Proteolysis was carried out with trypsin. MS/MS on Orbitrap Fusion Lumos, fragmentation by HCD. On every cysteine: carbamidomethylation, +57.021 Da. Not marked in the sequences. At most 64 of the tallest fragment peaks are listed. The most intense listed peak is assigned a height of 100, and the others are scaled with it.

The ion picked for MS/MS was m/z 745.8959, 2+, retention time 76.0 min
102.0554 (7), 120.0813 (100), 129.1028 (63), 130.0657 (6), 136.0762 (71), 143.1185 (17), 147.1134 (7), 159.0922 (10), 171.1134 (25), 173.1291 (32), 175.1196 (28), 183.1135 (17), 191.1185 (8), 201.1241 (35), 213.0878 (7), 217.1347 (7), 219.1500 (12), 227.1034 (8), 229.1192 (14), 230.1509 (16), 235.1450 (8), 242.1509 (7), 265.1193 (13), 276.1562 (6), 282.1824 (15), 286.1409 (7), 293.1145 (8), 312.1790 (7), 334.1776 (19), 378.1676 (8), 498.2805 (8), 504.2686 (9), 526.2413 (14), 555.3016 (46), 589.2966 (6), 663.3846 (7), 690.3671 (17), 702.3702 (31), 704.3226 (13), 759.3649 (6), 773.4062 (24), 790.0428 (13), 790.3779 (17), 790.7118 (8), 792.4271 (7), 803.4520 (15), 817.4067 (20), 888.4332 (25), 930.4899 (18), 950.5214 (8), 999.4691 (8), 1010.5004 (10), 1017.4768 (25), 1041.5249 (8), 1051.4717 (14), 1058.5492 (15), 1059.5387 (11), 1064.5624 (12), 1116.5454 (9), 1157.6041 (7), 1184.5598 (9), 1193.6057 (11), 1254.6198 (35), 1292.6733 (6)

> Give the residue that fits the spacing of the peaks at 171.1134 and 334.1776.
The spacing comes out at 163.0642. That corresponds to tyrosine (Y), residue mass 163.0633.

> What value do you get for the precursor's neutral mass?
Mass (neutral) 1489.777 Da, computed as (m/z − 1.00728) × 2.

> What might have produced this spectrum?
{"GIYVQLIDDLEGR": 0.99}

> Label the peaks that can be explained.
- Imm-E, 102.0554
- Imm-Y, 136.0762
- a2, 143.1185
- b2, 171.1134
- y1, 175.1196
- b3, 334.1776
- y5, 589.2966
- y6, 704.3226
- y7, 817.4067
- y8, 930.4899
- y9-NH3, 1041.5249
- y9, 1058.5492
Likely interfering peptide: IGADDYITKPFSMEELVFR (3+), giving b3 242.1509, y5 663.3846, y6 792.4271, y8 1010.5004, y10 1254.6198